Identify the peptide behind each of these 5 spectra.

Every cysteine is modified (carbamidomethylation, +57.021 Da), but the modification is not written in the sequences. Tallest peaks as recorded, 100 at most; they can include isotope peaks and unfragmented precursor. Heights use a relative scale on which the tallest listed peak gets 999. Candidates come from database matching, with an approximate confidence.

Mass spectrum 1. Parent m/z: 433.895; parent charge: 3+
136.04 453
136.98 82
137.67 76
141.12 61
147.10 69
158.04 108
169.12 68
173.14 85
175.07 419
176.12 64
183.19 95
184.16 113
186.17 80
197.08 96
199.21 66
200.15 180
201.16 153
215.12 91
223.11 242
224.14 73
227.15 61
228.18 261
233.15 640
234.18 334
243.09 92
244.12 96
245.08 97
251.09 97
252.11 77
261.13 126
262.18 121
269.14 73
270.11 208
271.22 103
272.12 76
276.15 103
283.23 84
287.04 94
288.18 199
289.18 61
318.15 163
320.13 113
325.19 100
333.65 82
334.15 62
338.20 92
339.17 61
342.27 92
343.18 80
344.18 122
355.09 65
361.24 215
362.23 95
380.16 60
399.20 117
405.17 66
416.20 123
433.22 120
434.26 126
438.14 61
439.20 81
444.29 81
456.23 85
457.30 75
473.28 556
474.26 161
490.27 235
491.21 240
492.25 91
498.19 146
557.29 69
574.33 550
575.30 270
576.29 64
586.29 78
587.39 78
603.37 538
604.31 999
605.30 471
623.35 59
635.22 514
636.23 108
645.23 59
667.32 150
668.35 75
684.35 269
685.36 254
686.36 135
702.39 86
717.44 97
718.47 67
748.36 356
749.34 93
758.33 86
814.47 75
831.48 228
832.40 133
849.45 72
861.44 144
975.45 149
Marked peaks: 136.04: imm. Y, 158.04: y1-NH3, 173.14: a2, 175.07: y1, 270.11: b3-H2O or y2-H2O, 288.18: y2 or b3, 399.20: y3-NH3, 405.17: b7-H2O 2+, 416.20: y3, 456.23: y4-NH3, 473.28: y4, 474.26: y4 isotope, 557.29: y5-NH3, 574.33: y5, 575.30: y5 isotope, 702.39: y6, 849.45: y7
Proposed sequence: LSSYFQTGQLR (prob. 99%)
Intensity explained: 23%; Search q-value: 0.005

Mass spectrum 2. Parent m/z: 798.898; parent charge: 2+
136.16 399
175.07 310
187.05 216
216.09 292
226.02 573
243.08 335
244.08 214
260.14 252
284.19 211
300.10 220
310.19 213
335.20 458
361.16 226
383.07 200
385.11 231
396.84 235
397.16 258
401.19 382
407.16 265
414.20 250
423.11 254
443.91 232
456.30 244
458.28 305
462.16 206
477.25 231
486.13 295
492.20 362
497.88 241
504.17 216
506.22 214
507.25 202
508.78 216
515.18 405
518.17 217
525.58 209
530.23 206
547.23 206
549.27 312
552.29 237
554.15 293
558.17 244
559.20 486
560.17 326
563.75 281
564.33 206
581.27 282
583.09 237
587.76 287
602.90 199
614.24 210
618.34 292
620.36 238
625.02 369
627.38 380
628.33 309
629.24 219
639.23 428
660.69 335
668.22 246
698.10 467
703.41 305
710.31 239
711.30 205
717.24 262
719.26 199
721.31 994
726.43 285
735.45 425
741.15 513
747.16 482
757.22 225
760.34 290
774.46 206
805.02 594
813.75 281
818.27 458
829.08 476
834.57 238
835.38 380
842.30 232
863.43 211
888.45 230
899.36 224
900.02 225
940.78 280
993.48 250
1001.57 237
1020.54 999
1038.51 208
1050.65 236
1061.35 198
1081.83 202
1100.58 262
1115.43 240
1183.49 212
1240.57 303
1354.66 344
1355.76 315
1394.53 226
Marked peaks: 136.16: imm. Y, 216.09: y2-H2O, 226.02: b2-NH3, 243.08: b2, 335.20: y3, 361.16: y7 2+, 397.16: b4-NH3, 414.20: b4, 507.25: y5, 549.27: a5, 559.20: b5-H2O, 620.36: y6, 721.31: y7, 834.57: y8, 1020.54: y10, 1183.49: y11, 1240.57: y12, 1354.66: y13, 1355.76: y13 isotope
Proposed sequence: NQNGYGEITITATSK (prob. 99%)
Intensity explained: 25%; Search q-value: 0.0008

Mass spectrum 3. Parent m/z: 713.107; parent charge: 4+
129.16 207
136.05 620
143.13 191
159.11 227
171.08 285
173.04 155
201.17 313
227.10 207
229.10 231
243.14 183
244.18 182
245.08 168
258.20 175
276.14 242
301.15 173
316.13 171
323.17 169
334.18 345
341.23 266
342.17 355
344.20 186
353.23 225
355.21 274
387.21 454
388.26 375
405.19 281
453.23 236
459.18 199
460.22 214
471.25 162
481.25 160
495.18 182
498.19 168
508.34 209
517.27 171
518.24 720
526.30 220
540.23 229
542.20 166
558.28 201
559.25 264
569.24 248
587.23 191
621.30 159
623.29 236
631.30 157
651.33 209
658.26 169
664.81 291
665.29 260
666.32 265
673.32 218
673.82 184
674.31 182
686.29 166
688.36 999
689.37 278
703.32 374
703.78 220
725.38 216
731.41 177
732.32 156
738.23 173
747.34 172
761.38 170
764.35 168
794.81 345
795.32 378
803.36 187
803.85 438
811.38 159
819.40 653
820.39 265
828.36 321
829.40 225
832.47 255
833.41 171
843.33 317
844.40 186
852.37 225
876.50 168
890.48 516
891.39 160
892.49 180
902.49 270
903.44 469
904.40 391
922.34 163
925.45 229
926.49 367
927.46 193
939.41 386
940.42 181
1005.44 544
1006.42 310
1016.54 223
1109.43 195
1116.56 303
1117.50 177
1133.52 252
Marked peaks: 159.11: imm. W, 342.17: a3, 517.27: y5, 703.32: y6, 747.34: b7-NH3, 764.35: b7, 803.85: b14 2+, 832.47: y7, 833.41: y7 isotope, 903.44: y8, 1016.54: y9
Proposed sequence: QLQVSHAFHSPLMEPMLAEWEAVAK (prob. 99%)
Intensity explained: 12%; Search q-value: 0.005

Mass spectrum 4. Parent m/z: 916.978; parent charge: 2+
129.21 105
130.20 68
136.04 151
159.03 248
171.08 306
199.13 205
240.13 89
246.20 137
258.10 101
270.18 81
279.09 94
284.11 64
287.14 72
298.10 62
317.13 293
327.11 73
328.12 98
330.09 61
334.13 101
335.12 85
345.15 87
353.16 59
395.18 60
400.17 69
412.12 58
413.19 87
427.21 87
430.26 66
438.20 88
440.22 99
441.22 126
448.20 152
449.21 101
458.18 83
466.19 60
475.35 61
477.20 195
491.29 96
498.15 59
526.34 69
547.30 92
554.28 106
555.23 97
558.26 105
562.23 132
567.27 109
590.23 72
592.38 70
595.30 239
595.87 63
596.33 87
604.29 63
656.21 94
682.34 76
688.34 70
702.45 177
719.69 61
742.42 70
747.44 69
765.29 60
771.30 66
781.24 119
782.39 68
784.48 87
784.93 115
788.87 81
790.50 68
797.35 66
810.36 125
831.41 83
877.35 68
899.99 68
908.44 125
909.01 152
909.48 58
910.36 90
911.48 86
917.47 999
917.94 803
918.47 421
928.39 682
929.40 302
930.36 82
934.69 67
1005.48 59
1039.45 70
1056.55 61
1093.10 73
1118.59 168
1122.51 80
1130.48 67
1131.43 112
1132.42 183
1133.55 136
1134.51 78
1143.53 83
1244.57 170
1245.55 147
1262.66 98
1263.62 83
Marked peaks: 240.13: b2-H2O, 246.20: y2, 258.10: b2, 317.13: a3, 327.11: b3-H2O, 328.12: b3-NH3, 345.15: b3, 440.22: b4-H2O, 441.22: b4-NH3, 448.20: y4, 458.18: b4, 547.30: y5, 554.28: b5-NH3, 682.34: b6-H2O, 747.44: y7, 810.36: b7-H2O, 1005.48: y9, 1262.66: y11, 1263.62: y11 isotope
Proposed sequence: QESLIEKEESIVSDVK (prob. 99%)
Intensity explained: 16%; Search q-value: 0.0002

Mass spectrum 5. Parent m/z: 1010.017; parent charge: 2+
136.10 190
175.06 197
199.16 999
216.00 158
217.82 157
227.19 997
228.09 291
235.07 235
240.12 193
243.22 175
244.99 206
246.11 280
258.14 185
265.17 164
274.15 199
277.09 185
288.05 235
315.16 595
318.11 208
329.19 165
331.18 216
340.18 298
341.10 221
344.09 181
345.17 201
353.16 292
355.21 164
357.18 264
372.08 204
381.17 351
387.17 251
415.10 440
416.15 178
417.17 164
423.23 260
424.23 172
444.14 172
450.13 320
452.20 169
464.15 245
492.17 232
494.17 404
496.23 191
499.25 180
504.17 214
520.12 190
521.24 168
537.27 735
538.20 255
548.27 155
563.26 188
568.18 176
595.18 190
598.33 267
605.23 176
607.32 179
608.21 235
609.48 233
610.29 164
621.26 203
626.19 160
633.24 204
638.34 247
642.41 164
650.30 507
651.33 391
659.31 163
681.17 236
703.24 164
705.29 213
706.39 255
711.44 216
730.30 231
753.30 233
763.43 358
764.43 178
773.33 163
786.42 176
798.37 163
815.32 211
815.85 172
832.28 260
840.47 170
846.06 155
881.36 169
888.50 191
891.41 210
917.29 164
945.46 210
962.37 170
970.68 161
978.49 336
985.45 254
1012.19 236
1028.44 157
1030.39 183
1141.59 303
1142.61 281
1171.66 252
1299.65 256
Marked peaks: 136.10: imm. Y, 199.16: a2, 227.19: b2, 258.14: y2-H2O, 340.18: b3, 423.23: y3, 537.27: y4, 538.20: y4 isotope, 650.30: y5, 763.43: y6, 764.43: y6 isotope, 840.47: y14 2+, 891.41: y7, 978.49: y8, 1141.59: y9, 1299.65: y11
Proposed sequence: LLICGYSAYSQIINFEK (prob. 99%)
Intensity explained: 26%; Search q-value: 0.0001

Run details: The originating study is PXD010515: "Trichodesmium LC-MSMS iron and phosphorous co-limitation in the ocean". Sampled organism(s): Trichodesmium erythraeum IMS101. Protease used: trypsin. The instrument in this experiment was Orbitrap Fusion. Fragment tolerance: 0.5 m/z.